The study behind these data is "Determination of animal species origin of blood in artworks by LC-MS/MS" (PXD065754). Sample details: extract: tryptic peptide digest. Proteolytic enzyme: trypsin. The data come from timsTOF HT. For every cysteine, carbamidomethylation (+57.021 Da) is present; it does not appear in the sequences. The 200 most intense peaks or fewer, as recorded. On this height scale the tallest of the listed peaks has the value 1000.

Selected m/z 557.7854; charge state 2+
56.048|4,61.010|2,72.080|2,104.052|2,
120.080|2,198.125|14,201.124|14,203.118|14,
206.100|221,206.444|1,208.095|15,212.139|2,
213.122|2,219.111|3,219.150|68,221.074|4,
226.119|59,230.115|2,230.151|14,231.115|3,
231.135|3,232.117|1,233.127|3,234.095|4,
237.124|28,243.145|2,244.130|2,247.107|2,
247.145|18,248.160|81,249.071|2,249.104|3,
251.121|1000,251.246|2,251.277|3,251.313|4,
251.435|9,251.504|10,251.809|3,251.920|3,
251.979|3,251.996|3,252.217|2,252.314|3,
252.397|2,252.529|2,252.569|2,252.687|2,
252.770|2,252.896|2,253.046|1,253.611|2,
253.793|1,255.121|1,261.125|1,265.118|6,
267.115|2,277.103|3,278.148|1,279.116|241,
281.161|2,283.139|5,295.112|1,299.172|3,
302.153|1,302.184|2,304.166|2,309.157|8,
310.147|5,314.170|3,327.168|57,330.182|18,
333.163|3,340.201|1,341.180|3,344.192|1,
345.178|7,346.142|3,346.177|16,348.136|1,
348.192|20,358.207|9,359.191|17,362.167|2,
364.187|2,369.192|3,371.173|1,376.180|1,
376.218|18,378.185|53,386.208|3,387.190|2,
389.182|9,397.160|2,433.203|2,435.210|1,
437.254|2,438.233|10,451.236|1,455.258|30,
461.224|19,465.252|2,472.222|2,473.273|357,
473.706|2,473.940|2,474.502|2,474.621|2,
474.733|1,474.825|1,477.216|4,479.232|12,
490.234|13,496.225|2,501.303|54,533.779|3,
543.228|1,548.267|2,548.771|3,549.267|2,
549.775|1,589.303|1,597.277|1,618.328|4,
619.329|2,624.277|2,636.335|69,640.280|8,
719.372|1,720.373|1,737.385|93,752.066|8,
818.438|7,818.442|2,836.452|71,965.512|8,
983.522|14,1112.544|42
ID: MFVTYPQTK
Confidence: 99%
Mods: none
Chemical formula: C52H79N11O14S
Precursor error: +3.0 ppm
Explained intensity: 81%
Precursor neutral mass: 1113.556 Da
Fragment ions: a2 251.12, y4 473.27, b2 279.12, y6 737.39, y2 248.16, y7 836.45, y5 636.34, int(FV-CO) 219.15, int(PQ) 226.12, int(PQT) 327.17, b3 378.19, y4-H2O 455.26, int(TY-CO) 237.12, int(FVT) 348.19, b4-H2O 461.22, y3 376.22, int(FVT-H2O) 330.18, int(FV) 247.15, y3-NH3 359.19, int(VTY-H2O) 346.18, y8 983.52, int(VT) 201.12, y2-H2O 230.15, int(PQ-CO) 198.13, int(TYPQ) 490.23, b4 479.23, int(YPQ) 389.18, y3-H2O 358.21, int(PQT-H2O) 309.16, y8-H2O 965.51, int(TY) 265.12, y5-H2O 618.33, y2-NH3 231.14, int(YP-CO) 233.13, y6++ 369.19, int(TY-H2O) 247.11, int(VTY) 364.19, y5-H2O isotope 619.33, F immonium 120.08, V immonium 72.08, y7-H2O 818.44, M immonium 104.05, int(QT) 230.12, int(YP) 261.13, y6-H2O 719.37, a4 451.24, y6-H2O isotope 720.37